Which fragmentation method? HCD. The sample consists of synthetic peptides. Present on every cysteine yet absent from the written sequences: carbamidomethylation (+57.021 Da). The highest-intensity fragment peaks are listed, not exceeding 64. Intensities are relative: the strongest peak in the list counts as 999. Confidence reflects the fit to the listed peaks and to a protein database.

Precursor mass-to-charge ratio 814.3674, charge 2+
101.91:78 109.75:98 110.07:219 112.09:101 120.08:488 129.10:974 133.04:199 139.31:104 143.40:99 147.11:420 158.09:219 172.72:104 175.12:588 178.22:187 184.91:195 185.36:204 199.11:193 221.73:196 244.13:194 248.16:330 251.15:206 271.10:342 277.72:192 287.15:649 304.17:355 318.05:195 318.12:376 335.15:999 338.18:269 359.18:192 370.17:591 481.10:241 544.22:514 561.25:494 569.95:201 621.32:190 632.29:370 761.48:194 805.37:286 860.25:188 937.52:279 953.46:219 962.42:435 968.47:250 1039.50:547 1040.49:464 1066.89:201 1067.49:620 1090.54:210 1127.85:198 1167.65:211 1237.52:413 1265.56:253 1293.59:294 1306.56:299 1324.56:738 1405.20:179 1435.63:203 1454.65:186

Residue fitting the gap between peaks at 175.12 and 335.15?
The gap amounts to 160.03; the matching residue is cysteine (C) with carbamidomethylation at residue mass 160.03.

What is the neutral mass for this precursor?
Take the m/z, subtract 1.00728, multiply what remains by 2, and you get 1626.720 Da.

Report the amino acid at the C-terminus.
R, that is, arginine.

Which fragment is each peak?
{"y1": 175.12, "y2": 335.15, "y4": 561.25, "y5": 632.29, "y8": 962.42, "y11": 1237.52, "y12": 1324.56, "b2": 304.17, "b10": 1067.49, "b12": 1293.59, "y1-NH3": 158.09, "y2-NH3": 318.12, "y4-NH3": 544.22, "y12-H2O": 1306.56, "b2-NH3": 287.15, "b13-H2O": 1435.63, "a10": 1039.50, "parent-H2O++": 805.37, "Imm-R-NH3": 112.09, "Imm-F": 120.08, "Imm-C(cam)": 133.04}

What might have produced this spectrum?
FRSSTSGSWAPECR [0.99]